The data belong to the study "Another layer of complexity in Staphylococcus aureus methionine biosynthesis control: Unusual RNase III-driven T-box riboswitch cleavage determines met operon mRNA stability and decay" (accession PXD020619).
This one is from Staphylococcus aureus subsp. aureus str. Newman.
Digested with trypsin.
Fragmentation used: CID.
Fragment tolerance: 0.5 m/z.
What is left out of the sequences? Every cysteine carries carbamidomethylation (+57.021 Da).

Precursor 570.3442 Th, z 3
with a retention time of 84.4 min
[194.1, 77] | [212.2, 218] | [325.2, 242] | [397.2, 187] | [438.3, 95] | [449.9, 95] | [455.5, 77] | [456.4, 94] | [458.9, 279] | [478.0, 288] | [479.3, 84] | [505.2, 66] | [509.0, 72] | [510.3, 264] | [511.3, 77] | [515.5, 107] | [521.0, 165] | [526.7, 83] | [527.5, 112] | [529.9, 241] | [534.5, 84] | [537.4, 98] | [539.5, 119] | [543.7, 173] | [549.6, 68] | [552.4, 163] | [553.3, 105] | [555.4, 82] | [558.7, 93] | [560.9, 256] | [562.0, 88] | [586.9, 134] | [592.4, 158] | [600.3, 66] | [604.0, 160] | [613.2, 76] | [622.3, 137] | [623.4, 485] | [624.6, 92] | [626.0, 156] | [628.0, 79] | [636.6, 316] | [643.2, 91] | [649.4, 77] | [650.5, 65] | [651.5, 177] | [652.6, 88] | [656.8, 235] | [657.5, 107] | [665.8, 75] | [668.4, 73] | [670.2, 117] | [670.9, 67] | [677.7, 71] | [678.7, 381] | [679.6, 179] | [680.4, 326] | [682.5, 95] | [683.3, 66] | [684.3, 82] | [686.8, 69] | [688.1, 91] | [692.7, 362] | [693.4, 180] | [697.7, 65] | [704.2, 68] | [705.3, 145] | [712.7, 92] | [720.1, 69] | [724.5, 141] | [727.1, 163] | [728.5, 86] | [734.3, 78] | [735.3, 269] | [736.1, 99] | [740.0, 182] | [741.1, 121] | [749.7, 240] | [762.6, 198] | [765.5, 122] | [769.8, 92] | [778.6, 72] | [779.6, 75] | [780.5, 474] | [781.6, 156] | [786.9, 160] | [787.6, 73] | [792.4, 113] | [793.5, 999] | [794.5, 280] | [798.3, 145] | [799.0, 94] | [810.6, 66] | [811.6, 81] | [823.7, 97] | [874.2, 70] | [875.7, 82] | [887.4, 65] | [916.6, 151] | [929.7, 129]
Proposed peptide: R[Label:13C(6)15N(4)]DDLLGLK[Label:13C(6)15N(2)]ENVIIGK[Label:13C(6)15N(2)] - 99%
Modifications: a heavy SILAC label on R1, a heavy SILAC label on K8 and a heavy SILAC label on K15
Formula: C56[13C]18H131N13[15N]8O23
Monoisotopic mass: 1708.0093 Da
Backbone bonds with an ion: 11 of 14
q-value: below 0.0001
Protein match: DNA-directed RNA polymerase subunit beta' (rpoC, P60284)
Location: 1159-1173
Measured neutral mass: 1708.011 Da
Residues the ladder does not order: R1-D3, G14-K15
Fragment annotation: {"212.2": "y2", "325.2": "y3", "438.3": "y4", "537.4": "y5", "651.5": "y6", "780.5": "y7", "916.6": "y8", "458.9": "y8(2+)", "515.5": "y9(2+)", "600.3": "y11(2+)", "397.2": "b3", "510.3": "b4", "623.4": "b5", "680.4": "b6", "793.5": "b7", "529.9": "b9(2+)", "586.9": "b10(2+)", "636.6": "b11(2+)", "692.7": "b12(2+)", "749.7": "b13(2+)", "511.3": "b4 M+1", "624.6": "b5 M+1", "652.6": "y6 M+1", "781.6": "y7 M+1", "794.5": "b7 M+1"}